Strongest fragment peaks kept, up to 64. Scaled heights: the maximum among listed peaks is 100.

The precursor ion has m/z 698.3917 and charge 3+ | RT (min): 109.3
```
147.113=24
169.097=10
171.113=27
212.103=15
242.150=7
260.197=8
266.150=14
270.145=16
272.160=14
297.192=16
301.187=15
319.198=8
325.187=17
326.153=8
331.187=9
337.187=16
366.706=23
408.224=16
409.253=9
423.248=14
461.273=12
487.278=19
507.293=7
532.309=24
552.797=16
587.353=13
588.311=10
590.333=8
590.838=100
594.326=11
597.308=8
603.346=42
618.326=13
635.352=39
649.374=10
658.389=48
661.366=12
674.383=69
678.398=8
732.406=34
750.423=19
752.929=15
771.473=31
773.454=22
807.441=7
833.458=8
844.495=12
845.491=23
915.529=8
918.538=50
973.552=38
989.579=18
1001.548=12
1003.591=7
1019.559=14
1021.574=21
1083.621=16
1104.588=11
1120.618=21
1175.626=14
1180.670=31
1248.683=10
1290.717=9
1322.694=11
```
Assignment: [-17.0265]-QAIKPNPLQMAFLAQQAIK
Confidence in the match: almost certain
Modified residues: cyclisation to pyroglutamate on the N-terminus | Chemical formula: C96H157N25O25S | Monoisotopic mass: 2092.1503 Da | Share of listed intensity explained: 41% | Bond coverage: 11 of 18 | Protein match: Transcription intermediary factor 1-alpha (TRIM24, O15164) | Residues: 549-567 | Order not fixed by the main ion series: Q1-N6, Q15-A17
Marked peaks: 147.11 y1, 260.20 y2, 325.19 int. NPL, 366.71 b7 2+, 423.25 b8 2+, 487.28 b9 2+, 552.80 b10 2+, 587.35 y5, 588.31 b11 2+, 618.33 b6-NH3, 635.35 b6, 658.39 y6, 732.41 b7, 771.47 y7, 845.49 b8, 918.54 y8, 973.55 b9, 989.58 y9, 1104.59 b10, 1120.62 y10, 1175.63 b11, 1248.68 y11, 1322.69 b12

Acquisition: The sample was prepared from Homo sapiens. Recorded for this sample: strain: U2OS; treatment: hydroxyurea; time: 2 h; extract: His10-SUMO-2 conjugate purification (denaturing). Peptides were generated by digestion with trypsin. The peptide ions were fragmented by HCD.